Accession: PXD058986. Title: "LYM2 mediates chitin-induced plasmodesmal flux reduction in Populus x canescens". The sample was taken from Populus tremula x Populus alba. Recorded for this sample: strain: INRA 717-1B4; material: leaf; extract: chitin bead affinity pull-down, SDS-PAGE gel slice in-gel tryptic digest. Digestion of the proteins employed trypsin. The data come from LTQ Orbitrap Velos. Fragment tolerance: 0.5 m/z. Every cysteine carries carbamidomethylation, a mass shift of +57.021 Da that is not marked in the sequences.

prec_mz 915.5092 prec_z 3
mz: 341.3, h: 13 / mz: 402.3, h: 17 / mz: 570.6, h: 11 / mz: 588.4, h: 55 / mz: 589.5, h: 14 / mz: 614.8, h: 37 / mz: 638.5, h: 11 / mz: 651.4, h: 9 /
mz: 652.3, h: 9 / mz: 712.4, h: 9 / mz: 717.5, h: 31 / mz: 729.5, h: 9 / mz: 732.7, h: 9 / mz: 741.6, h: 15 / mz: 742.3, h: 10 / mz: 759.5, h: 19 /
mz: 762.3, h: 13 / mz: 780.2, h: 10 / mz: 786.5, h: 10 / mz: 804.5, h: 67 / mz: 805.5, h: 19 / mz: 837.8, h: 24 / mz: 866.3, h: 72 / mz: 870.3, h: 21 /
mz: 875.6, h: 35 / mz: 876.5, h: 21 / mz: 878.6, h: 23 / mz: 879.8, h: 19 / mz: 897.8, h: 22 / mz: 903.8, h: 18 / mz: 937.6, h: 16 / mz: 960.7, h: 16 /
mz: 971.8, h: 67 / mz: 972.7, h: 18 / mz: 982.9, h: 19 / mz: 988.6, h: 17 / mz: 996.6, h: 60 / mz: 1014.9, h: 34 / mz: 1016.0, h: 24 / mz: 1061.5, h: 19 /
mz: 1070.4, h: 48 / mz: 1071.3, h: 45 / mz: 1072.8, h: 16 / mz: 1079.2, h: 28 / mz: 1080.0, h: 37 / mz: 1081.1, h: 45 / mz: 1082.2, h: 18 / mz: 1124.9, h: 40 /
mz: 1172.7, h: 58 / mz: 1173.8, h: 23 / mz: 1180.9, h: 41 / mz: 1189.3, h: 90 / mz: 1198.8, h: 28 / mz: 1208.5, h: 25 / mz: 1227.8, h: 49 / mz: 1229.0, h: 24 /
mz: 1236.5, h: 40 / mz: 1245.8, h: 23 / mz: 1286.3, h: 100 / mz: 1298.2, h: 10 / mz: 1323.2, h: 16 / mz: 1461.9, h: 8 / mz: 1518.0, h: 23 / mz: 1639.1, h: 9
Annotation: 402.3 = y4; 588.4 = y6; 717.5 = y7; 804.5 = y8; 875.6 = y9; 988.6 = y10; 1518.0 = y15; 759.5 = y15²⁺; 837.8 = y16²⁺; 866.3 = y17²⁺; 1081.1 = y21²⁺; 1124.9 = y22²⁺; 1227.8 = b13; 712.4 = b15²⁺; 762.3 = b16²⁺; 1014.9 = b21²⁺; 1079.2 = b22²⁺; 1236.5 = b26²⁺; 786.5 = y8-H2O; 870.3 = b18-H2O²⁺; 1070.4 = b22-H2O²⁺; 1198.8 = b25-H2O²⁺; 341.3 = a4; 589.5 = y6+i; 805.5 = y8+i; 876.5 = y9+i; 1229.0 = b13+i
Rank 1: ALALGASGIFIGRPVVFSLASEGEAGVR
Confidence: secure, 99%
Modified residues: none; Calculated mass: 2743.5021 Da; Precursor error: +1.3 ppm; Share of listed intensity explained: 46%; Bonds covered: 14 of 27; Precursor neutral mass: 2743.506 Da; Order not shown by the fragments: A1-A6, G8-I11, P14-V15, F17-S18, G23-E24, A25-G26, V27-R28